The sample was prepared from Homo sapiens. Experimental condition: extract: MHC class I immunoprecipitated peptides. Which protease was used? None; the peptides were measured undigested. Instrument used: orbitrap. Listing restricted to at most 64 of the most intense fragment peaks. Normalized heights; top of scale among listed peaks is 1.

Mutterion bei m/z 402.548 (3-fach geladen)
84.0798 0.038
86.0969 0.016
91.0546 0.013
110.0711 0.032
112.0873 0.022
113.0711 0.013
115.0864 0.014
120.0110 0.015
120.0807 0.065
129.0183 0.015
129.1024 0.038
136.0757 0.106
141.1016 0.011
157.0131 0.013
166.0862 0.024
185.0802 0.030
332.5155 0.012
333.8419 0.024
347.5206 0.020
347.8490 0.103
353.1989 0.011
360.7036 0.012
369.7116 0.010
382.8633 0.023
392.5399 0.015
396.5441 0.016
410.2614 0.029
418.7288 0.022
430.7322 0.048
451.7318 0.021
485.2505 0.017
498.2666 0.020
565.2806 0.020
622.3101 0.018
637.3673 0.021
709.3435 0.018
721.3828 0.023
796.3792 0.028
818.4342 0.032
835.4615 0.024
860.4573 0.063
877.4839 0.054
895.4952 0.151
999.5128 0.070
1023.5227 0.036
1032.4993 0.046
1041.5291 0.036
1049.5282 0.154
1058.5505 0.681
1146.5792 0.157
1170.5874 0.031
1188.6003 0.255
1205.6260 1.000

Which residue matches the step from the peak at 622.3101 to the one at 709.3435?
The two peaks differ by 87.0334; this matches serine (S), residue mass 87.0320.

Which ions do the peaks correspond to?
- y(1) +F, 166.0862
- y(3) +RY, 485.2505
- y(4) +H, 622.3101
- y(5) +S, 709.3435
- y(6) +S, 796.3792
- y(8) +PR, 1049.5282
- b(3) +RPR, 410.2614
- b(6) +SSH, 721.3828
- b(7) +R, 877.4839
- y(8)-NH3, 1032.4993
- b(7)-NH3, 860.4573
- b(7)-NH3 2+, 430.7322
- b(8)-NH3, 1023.5227
- precursor-H2O 3+, 396.5441
- precursor, 1205.6260
- int(PRSSH), 565.2806
- immonium H, 110.0711
- immonium R-NH3, 112.0873
- immonium F, 120.0807
- immonium Y, 136.0757

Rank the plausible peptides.
RPRSSHRYF (99%)

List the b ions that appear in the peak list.
b3, b6 and b7.

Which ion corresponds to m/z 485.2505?
Peak at m/z 485.2505, assigned y(3): the last 3 residues (RYF), charge 1+.